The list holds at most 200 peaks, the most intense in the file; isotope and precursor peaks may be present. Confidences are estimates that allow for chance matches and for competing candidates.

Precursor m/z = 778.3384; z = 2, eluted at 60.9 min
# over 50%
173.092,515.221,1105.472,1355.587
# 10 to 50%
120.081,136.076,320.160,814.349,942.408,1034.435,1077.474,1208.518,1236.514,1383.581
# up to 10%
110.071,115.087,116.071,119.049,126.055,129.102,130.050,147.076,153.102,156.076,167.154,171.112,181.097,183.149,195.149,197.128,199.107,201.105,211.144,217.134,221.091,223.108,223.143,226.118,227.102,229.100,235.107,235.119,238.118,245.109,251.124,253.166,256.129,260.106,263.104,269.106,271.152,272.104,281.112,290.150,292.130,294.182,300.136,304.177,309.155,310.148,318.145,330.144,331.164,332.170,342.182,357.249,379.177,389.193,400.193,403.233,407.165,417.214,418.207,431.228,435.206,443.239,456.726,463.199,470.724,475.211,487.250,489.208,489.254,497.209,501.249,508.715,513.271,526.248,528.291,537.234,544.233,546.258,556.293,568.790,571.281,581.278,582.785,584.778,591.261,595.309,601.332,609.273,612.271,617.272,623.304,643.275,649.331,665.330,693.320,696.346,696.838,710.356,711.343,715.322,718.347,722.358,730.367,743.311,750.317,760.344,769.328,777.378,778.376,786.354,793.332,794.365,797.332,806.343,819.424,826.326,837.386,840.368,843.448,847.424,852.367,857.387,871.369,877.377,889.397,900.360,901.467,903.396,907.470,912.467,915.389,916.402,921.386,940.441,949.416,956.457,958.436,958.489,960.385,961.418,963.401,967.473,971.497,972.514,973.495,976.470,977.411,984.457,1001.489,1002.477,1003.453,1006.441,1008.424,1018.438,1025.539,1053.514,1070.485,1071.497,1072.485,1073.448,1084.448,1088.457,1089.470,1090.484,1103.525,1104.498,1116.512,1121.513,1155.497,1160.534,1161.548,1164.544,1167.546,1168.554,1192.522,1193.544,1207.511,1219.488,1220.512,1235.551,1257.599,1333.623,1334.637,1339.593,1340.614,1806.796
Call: GGREDPMAYGAMFPG [99%]
PTMs: none
Elemental formula: C67H98N18O21S2
Calculated monoisotopic mass: 1554.6595 Da
Bond coverage: 11 of 14
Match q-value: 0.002
Source protein: Ameloblastin (AMBN, Q9NP70)
Protein's organism: Homo sapiens
Measured neutral mass: 1554.662 Da
Stretches of unproven order: G1-R3, P14-G15
Assignments: 173.09 y2 | 320.16 y3 | 271.15 b3 | 400.19 b4 | 515.22 b5 | 612.27 b6 | 743.31 b7 | 814.35 b8 | 977.41 b9 | 489.21 b9^2+ | 1034.44 b10 | 1105.47 b11 | 1236.51 b12 | 1383.58 b13 | 497.21 b5-H2O | 960.39 b9-NH3 | 508.72 b10-H2O^2+ | 544.23 b11-H2O^2+ | 1219.49 b12-NH3 | 715.32 a7 | 786.35 a8 | 949.42 a9 | 1006.44 a10 | 1077.47 a11 | 1208.52 a12 | 1355.59 a13 | 769.33 p-H2O^2+ | 201.11 PM-CO internal | 221.09 YG internal | 229.10 PM internal | 235.11 AY internal | 260.11 GAM internal | 292.13 AYG internal | 300.14 PMA internal | 463.20 PMAY internal | 591.26 PMAYGA internal | 120.08 imm. F | 136.08 imm. Y

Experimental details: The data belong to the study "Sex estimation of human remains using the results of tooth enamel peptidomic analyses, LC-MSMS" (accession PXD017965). Sample: Homo sapiens. Experimental condition: material: tooth enamel (archaeological remains). The workflow contained no protease digestion step. Spectra from Q Exactive.